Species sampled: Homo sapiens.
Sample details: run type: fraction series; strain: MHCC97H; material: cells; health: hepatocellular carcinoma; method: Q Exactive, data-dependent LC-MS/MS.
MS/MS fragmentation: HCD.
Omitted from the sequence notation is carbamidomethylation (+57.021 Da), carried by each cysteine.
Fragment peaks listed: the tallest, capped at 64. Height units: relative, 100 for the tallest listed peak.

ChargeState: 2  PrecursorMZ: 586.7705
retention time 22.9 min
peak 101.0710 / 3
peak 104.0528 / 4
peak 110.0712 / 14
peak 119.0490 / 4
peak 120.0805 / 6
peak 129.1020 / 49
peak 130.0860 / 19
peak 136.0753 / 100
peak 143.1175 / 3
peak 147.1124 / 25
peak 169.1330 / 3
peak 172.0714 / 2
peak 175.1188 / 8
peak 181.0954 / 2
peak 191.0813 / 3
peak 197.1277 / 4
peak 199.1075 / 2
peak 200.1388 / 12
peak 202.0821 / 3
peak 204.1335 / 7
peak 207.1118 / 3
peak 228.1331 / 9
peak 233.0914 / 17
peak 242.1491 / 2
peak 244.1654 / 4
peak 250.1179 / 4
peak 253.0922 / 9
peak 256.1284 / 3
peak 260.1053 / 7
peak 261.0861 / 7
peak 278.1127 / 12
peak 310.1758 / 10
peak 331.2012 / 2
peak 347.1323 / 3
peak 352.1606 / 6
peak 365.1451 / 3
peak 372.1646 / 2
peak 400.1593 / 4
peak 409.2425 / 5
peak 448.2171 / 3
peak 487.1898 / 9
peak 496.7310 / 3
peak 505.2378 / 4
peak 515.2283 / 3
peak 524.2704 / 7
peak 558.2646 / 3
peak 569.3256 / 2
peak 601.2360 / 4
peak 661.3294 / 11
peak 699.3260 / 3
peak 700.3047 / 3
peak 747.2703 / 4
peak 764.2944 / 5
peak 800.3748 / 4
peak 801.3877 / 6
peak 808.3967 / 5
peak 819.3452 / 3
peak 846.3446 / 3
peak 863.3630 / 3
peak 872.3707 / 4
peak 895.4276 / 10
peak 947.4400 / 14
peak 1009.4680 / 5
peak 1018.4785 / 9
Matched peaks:
m/z 110.0712: immonium H
m/z 120.0805: immonium F
m/z 129.1020: y1-H2O
m/z 130.0860: y1-NH3
m/z 136.0753: immonium Y
m/z 147.1124: y1
m/z 202.0821: int NS
m/z 250.1179: a2
m/z 253.0922: int HD
m/z 260.1053: b2-H2O
m/z 261.0861: b2-NH3
m/z 278.1127: b2
m/z 310.1758: y2
m/z 347.1323: b3-H2O
m/z 352.1606: int HDV
m/z 365.1451: b3
m/z 372.1646: int SFH
m/z 400.1593: int FHD
m/z 409.2425: y3
m/z 448.2171: y7²⁺
m/z 487.1898: int SFHD
m/z 496.7310: y8-NH3²⁺
m/z 505.2378: y8²⁺
m/z 524.2704: y4
m/z 661.3294: y5
m/z 747.2703: b6-NH3
m/z 764.2944: b6
m/z 808.3967: y6
m/z 846.3446: b7-NH3
m/z 863.3630: b7
m/z 895.4276: y7
m/z 1009.4680: y8
Top candidate: YNSFHDVYK [0.99]
Mods: none
Molecular formula: C55H73N13O16
Mass error: -2.9 ppm
Intensity explained: 70%
Cleavages seen: 8 of 8
Organism: Homo sapiens
Neutral mass: 1171.526 Da